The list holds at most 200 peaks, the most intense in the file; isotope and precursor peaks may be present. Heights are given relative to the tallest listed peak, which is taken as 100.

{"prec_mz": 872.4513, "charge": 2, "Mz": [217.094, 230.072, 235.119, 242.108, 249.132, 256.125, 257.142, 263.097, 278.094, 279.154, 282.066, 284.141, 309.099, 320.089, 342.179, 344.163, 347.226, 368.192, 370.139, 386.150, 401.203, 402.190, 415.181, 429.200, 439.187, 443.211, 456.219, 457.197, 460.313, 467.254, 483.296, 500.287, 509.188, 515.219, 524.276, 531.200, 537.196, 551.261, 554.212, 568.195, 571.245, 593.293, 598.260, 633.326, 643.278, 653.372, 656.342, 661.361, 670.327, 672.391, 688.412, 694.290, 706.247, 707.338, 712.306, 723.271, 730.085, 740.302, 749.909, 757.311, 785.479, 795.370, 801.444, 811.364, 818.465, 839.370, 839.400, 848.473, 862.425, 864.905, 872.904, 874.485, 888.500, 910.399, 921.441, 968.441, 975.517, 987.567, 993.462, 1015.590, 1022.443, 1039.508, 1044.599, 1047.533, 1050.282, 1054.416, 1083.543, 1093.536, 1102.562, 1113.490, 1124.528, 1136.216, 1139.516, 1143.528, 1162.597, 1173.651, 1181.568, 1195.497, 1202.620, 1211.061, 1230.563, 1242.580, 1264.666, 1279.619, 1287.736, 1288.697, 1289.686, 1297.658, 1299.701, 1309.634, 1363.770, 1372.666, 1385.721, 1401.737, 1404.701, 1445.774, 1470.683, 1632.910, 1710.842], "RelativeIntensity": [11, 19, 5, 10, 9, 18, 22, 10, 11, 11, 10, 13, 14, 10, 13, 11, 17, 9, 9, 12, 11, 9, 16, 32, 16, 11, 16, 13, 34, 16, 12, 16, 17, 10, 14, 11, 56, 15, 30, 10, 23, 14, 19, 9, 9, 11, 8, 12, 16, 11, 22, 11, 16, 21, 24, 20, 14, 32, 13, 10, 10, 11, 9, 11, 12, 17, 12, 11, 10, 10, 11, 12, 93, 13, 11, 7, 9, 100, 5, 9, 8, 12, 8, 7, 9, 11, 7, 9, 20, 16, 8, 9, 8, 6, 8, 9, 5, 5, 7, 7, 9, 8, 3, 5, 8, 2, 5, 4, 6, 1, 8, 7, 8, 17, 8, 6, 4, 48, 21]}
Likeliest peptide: NDLNNWVAEEVLSIK
Conf.: 0.99
PTMs: none | Chemical formula: C77H122N20O26 | Calculated mass: 1742.8839 Da | Explained intensity: 28% | Cleavages seen: 9 of 14 | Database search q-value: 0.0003 | From protein: Hydrocephalus-inducing protein (Hydin, Q80W93) | Organism: Mus musculus | Order taken from the database: N1-D2, A8-E9, E10-V11, S13-K15
Identified fragments: 230.072: b(2); 347.226: y(3); 439.187: b(4)-H2O; 457.197: b(4); 460.313: y(4); 554.212: b(5)-NH3; 571.245: b(5); 688.412: y(6); 740.302: b(6)-NH3; 757.311: b(6); 839.370: b(7)-NH3; 888.500: y(8); 910.399: b(8)-NH3; 987.567: y(9); 1173.651: y(10); 1401.737: y(12)

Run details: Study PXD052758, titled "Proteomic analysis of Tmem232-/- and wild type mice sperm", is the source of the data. Sample organism: Mus musculus. Sample conditions: material: sperm from caudal epididymis; time: 8 weeks old; multiplexed genotypes: Tmem232 knockout and wild type. Proteins were digested with trypsin. The instrument in this experiment was timsTOF Pro. Charge deconvolution was applied to those fragments whose charge was readable.